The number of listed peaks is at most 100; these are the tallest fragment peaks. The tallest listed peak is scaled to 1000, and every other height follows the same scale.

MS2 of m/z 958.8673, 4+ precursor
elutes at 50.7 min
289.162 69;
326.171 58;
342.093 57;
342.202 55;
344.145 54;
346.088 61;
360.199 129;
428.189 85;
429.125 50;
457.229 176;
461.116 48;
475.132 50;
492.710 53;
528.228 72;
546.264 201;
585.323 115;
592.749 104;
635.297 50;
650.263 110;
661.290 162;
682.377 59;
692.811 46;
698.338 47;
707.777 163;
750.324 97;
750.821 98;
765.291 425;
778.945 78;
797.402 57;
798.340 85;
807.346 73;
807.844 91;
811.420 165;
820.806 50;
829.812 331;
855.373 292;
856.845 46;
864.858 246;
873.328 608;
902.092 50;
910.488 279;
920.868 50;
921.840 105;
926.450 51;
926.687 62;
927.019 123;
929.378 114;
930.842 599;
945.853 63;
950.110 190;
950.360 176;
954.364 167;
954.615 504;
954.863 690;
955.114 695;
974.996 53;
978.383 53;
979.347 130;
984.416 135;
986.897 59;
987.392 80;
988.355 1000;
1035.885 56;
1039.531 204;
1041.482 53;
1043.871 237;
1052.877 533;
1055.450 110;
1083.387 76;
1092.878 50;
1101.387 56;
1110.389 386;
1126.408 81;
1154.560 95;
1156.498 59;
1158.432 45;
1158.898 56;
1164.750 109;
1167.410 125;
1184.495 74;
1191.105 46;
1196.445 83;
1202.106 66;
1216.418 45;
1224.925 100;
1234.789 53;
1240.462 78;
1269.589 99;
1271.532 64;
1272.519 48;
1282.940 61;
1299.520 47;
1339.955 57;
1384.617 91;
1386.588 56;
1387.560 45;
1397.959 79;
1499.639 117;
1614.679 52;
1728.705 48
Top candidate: IDLDKPEVEDDDDNDEDDSEDDDEAEGHDGEAGGR
Match confidence: almost certain, 99%
Modifications: none; Monoisotopic mass: 3831.4383 Da; Explained intensity: 85%; Protein match: Nascent polypeptide-associated complex subunit alpha-like protein 3 (At5g13850, Q6ICZ8); Protein positions: 18-52
Marked peaks: 289.162 is y(3), 326.171 is PEV internal, 342.202 is b(3), 344.145 is DLD internal, 346.088 is DDD internal, 360.199 is y(4), 428.189 is y(9)++, 457.229 is b(4), 461.116 is DDDD internal, 475.132 is EDDD internal, 492.710 is y(10)++, 528.228 is y(11)++, 546.264 is y(6), 585.323 is b(5), 592.749 is y(12)++, 635.297 is b(11)++, 650.263 is y(13)++, 661.290 is y(7), 682.377 is b(6), 692.811 is b(12)++, 707.777 is y(14)++, 750.324 is b(13)++, 750.821 is b(13)++ 13C, 765.291 is y(15)++, 807.346 is b(14)++, 807.844 is b(14)++ 13C, 811.420 is b(7), 820.806 is y(16)-H2O++, 829.812 is y(16)++, 855.373 is y(9), 864.858 is b(15)++, 873.328 is y(17)++, 910.488 is b(8), 920.868 is b(16)-NH3++, 921.840 is y(18)-H2O++, 929.378 is b(16)++, 930.842 is y(18)++, 954.364 is precursor-H2O++++, 954.615 is precursor-NH3++++, 954.863 is precursor-NH3++++ 13C, 955.114 is precursor-NH3++++ 13C2, 974.996 is y(27)+++, 978.383 is b(17)-NH3++, 979.347 is y(19)-H2O++, 984.416 is y(10), 986.897 is b(17)++, 987.392 is b(17)++ 13C, 988.355 is y(19)++, 1035.885 is b(18)-NH3++, 1039.531 is b(9), 1043.871 is y(20)-H2O++, 1052.877 is y(20)++, 1055.450 is y(11), 1083.387 is y(30)+++, 1101.387 is y(21)-H2O++, 1110.389 is y(21)++, 1154.560 is b(10), 1158.432 is b(31)+++, 1158.898 is y(22)-NH3++, 1167.410 is y(22)++, 1184.495 is y(12), 1202.106 is y(33)+++, 1216.418 is y(23)-NH3++, 1224.925 is y(23)++, 1240.462 is y(34)+++, 1269.589 is b(11), 1299.520 is y(13), 1339.955 is y(25)++, 1384.617 is b(12), 1499.639 is b(13), 1728.705 is b(15)

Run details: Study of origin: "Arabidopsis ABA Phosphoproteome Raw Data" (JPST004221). The material is from Arabidopsis thaliana. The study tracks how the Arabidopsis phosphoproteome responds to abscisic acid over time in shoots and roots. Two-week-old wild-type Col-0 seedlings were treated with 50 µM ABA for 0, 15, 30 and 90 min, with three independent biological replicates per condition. Conditions of this sample: strain: Col-0; genotype: wild type; material: shoot; treatment: abscisic acid (ABA); dose: 50 µM; time: 90 min; extract: phosphopeptide enrichment (HAMMOC). The digesting enzyme was trypsin. These are HCD spectra acquired on Q Exactive.